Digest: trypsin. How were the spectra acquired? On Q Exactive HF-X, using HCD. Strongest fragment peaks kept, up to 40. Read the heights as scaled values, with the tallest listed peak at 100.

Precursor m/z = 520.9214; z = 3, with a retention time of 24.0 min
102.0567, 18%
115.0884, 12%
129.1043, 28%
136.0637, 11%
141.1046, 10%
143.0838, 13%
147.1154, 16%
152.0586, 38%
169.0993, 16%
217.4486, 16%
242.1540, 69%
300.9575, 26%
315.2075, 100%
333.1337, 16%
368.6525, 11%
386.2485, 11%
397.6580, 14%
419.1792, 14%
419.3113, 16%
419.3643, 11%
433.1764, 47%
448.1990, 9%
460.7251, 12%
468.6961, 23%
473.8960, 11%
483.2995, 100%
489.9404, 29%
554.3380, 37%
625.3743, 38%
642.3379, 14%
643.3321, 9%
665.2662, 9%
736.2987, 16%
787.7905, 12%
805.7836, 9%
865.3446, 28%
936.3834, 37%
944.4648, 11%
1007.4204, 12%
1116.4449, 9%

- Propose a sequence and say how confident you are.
  APGHEEDEAAAPAPAK
Chance of being right: 99%

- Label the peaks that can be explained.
  * 102.0567 = imm. E
* 115.0884 = int AA-CO
* 129.1043 = y1-H2O
* 141.1046 = a2
* 143.0838 = int AA
* 147.1154 = y1
* 169.0993 = b2
* 242.1540 = y5++
* 315.2075 = y3
* 368.6525 = b7++
* 386.2485 = y4
* 433.1764 = b8++
* 468.6961 = b9++
* 483.2995 = y5
* 554.3380 = y6
* 625.3743 = y7
* 665.2662 = int PGHEED
* 736.2987 = b7
* 865.3446 = b8
* 936.3834 = b9
* 1007.4204 = b10

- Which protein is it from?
  Dihydrolipoamide acetyltransferase component of pyruvate dehydrogenase complex (CKN69_11240, A0A7Z8G3R1, Carnobacterium divergens), residues 78 to 93 (other genes whose proteins hold it: 1).